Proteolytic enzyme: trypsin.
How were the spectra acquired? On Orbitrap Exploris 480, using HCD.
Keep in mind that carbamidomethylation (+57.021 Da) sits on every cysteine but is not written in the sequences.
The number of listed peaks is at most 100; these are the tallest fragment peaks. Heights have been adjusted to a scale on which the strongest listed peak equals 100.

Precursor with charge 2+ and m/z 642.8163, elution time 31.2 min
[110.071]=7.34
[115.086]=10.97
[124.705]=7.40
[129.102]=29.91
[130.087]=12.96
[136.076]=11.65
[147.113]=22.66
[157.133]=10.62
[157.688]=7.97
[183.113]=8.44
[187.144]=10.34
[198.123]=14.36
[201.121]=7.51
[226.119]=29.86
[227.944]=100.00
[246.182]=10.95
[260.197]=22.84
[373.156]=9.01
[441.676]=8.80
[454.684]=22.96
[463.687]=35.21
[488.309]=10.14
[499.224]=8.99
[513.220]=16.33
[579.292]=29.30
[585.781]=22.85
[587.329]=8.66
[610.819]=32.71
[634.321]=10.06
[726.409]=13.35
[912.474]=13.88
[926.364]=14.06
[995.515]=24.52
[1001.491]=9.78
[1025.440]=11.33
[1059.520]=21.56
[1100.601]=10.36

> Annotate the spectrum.
y1 147.11
y2 260.20
y4 488.31
y6 726.41
y8 912.47
y9 1059.52
b2 226.12
b3 373.16
b8 926.36
b8++ 463.69
b9 1025.44
b9++ 513.22
y1-H2O 129.10
y1-NH3 130.09
y9-CH4SO 995.52
y10-NH3++ 585.78
b8-H2O++ 454.68
a2 198.12
p-CH4SO++ 610.82
imm. H 110.07

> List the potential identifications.
1. PQM(+15.99)ADHTEVLK	0.99

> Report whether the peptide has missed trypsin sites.
No site was missed.

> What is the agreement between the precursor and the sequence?
Error in ppm: 0.0 (calculated m/z 642.8163).